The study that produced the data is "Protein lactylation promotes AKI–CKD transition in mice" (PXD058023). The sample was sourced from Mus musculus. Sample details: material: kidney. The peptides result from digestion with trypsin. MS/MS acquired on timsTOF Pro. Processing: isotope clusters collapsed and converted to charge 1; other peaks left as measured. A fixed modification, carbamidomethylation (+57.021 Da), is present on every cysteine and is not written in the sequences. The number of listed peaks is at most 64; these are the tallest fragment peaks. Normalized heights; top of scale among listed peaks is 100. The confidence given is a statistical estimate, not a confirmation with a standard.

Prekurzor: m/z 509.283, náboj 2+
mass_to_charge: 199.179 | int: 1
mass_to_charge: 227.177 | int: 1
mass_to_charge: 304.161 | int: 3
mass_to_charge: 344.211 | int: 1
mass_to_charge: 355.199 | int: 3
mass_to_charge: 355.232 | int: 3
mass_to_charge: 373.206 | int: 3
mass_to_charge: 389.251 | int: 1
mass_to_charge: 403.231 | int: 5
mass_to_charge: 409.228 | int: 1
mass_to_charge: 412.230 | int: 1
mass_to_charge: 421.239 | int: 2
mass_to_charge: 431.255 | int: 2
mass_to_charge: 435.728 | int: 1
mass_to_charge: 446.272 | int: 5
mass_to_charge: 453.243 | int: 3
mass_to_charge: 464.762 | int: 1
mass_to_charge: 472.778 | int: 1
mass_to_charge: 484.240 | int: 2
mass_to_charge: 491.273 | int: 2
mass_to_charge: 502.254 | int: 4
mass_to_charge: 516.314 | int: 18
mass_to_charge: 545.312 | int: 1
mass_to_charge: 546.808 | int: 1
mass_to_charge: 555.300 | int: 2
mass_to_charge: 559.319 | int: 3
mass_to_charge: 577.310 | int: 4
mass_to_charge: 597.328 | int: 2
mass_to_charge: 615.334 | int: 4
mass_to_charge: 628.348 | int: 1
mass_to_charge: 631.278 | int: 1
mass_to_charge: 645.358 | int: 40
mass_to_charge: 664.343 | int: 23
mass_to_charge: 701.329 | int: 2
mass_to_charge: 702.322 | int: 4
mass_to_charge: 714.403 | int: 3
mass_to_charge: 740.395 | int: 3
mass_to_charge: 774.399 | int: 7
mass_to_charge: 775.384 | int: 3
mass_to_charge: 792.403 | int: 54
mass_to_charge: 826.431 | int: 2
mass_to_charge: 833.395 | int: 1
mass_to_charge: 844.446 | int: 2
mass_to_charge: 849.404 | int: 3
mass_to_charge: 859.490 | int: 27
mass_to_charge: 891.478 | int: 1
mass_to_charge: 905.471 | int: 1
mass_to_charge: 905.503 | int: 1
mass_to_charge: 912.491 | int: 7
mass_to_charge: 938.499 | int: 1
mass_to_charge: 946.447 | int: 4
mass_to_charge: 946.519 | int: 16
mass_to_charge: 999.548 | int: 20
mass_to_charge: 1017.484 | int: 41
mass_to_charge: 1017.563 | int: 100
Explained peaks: y2 (304.161), b3-H2O (355.199), b3 (373.206), y3 (403.231), y6-H2O++ (421.239), y7-H2O++ (464.762), b4-H2O (484.240), b4 (502.254), y4 (516.314), b5-H2O (597.328), b5 (615.334), y5 (645.358), b6 (714.403), y6 (859.490), y7 (946.519), prec (1017.563)
Ranked matches:
1. ASK[hydroxyisobutyryl]ELVER (probable, 90%)
Modifications: hydroxyisobutyrylation on K3 | Chemical formula: C43H76N12O16 | Monoisotopic mass: 1016.5502 Da | Backbone bonds with an ion: 6 of 7 | From protein: Eukaryotic translation initiation factor 3 subunit B (Eif3b, Q8JZQ9) | Taxon: Mus musculus | Measured neutral mass: 1016.551 Da | Order not shown by the fragments: E7-R8